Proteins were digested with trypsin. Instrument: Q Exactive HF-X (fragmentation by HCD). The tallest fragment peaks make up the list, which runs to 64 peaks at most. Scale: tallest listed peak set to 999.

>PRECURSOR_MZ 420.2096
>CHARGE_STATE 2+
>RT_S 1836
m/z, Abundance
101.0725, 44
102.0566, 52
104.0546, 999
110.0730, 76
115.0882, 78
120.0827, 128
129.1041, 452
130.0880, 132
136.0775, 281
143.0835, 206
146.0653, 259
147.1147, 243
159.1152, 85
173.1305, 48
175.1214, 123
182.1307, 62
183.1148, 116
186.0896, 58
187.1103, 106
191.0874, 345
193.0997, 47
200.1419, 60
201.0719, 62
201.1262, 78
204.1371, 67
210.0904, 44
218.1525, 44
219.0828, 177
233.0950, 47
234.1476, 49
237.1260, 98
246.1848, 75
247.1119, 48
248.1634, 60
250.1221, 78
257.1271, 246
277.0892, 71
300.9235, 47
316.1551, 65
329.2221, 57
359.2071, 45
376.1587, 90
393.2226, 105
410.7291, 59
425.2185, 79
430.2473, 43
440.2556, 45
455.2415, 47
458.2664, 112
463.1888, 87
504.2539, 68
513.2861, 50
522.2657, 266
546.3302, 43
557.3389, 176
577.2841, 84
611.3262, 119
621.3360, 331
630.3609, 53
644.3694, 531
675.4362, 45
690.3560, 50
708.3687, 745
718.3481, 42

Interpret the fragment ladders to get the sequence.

From precursor m/z 420.2096 and charge 2+, the neutral mass comes to 838.405 Da.

y ladder as read from the C-terminus, with water plus a proton (19.018) as the base:
y1 147.1147: +128.0969 = K
y2 246.1848: +99.0701 = V
y3 393.2226: +147.0378 = M(+15.99)
y4 522.2657: +129.0431 = E
y5 621.3360: +99.0703 = V
y6 708.3687: +87.0327 = S
Delta mass, final y ion to intact peptide (MH+): 131.04 = M

Peptide matched to the spectrum: MSVEM[Oxidation]VK, computed mass 838.393 Da.

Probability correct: 0.99
Annotation:
immonium M 104.0546
y6 708.3687
y6-CH4SO 644.3694
y1-H2O 129.1041
a2 191.0874
y5 621.3360
y4 522.2657
y1 147.1147
b2 219.0828
y5-CH4SO 557.3389
y1-NH3 130.0880
y4-CH4SO 458.2664
int SV 187.1103
y3 393.2226
int VEM[Oxidation] 376.1587
int SVEM[Oxidation] 463.1888
int SV-CO 159.1152
y2 246.1848
int EM[Oxidation] 277.0892
y4-H2O 504.2539
int SVE 316.1551
b2-H2O 201.0719
y3-CH4SO 329.2221
immonium E 102.0566
y6-H2O 690.3560